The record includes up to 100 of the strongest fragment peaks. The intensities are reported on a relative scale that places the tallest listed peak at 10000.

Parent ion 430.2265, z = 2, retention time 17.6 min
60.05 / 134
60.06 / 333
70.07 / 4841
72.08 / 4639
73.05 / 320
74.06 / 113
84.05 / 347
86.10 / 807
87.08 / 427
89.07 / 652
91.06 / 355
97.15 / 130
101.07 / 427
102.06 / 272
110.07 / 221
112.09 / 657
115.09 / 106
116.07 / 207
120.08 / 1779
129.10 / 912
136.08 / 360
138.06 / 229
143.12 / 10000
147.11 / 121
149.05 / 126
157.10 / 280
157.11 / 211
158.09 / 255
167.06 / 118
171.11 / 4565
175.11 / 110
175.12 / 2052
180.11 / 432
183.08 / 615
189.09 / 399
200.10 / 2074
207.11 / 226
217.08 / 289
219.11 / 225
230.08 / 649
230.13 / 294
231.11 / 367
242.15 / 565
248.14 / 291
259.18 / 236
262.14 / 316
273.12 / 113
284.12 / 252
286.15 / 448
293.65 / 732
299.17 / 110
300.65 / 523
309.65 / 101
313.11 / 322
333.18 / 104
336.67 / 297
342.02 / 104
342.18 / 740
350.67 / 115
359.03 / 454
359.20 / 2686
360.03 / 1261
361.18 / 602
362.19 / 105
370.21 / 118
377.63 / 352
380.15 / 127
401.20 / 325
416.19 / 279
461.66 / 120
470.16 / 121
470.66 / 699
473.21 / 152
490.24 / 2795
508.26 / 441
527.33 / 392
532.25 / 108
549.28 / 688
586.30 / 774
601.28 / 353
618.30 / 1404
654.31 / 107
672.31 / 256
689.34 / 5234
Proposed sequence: AVAQMPSR
How sure: confident
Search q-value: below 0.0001 | Neutral mass: 858.438 Da
Identified fragments: a2 (143.12), y6 (689.34), imm P (70.07), imm V (72.08), b2 (171.11), y4 (490.24), y3 (359.20), int(AQ) (200.10), y1 (175.12), y5 (618.30), y3-NH3 (342.18), imm R-NH3 (112.09), b3 (242.15), y5-H2O++ (300.65), imm Q (101.07), y5-NH3 (601.28), imm Q-NH3 (84.05), y6-NH3 (672.31), y1-NH3 (158.09), y1-H2O (157.11), y4-NH3 (473.21), imm S (60.05), b4 (370.21), int(VAQ) (299.17), y5++ (309.65)

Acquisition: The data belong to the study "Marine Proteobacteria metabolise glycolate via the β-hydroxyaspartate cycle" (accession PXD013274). Organism(s): Paracoccus denitrificans PD1222. The sample: strain: PD1222; material: cells; time: mid-exponential phase; extract: SDS lysate, tryptic peptides (SP3). Protein cleavage by trypsin. The data come from Q Exactive.